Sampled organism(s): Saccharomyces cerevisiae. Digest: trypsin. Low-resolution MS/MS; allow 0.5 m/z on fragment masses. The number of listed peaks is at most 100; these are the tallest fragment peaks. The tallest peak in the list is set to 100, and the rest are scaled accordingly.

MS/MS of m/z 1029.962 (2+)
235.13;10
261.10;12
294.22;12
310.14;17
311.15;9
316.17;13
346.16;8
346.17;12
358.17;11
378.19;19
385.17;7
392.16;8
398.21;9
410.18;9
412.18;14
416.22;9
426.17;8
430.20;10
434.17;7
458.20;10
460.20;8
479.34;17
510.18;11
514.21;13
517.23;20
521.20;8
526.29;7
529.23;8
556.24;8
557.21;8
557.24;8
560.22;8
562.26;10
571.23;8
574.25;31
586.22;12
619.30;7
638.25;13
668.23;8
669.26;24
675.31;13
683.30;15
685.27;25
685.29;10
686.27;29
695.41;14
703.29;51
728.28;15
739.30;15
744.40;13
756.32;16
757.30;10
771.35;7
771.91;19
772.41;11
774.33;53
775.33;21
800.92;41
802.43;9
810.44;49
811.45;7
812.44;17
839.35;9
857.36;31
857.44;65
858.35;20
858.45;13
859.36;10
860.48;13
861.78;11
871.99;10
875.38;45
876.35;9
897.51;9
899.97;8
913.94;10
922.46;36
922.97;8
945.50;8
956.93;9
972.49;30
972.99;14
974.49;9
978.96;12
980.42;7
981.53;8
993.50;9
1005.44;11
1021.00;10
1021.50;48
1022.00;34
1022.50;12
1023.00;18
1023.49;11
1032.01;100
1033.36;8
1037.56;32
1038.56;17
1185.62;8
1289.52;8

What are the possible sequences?
DTENGGEATFGGIDESK(cam)FK
Reliability: highly likely

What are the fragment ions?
{"y2": 294.22, "b3": 346.17, "b4": 460.20, "y3": 479.34, "b5": 517.23, "b6-H2O": 556.24, "b6": 574.25, "a7": 675.31, "b7-H2O": 685.27, "b7-NH3": 686.27, "y5": 695.41, "b7": 703.29, "b8-H2O": 756.32, "y14++": 771.91, "b8": 774.33, "b8 isotope": 775.33, "y6": 810.44, "y6 isotope": 811.45, "y16++": 857.44, "b9": 875.38, "b9 isotope": 876.35, "y18++": 972.49, "y8": 980.42, "b10-NH3": 1005.44, "precursor-H2O++": 1021.00, "y9": 1037.56, "y9 isotope": 1038.56}

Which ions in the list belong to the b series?
b3, b4, b5, b6, b7, b8 and b9.

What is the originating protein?
Saccharopepsin (PEP4, P07267), residues 238 to 256.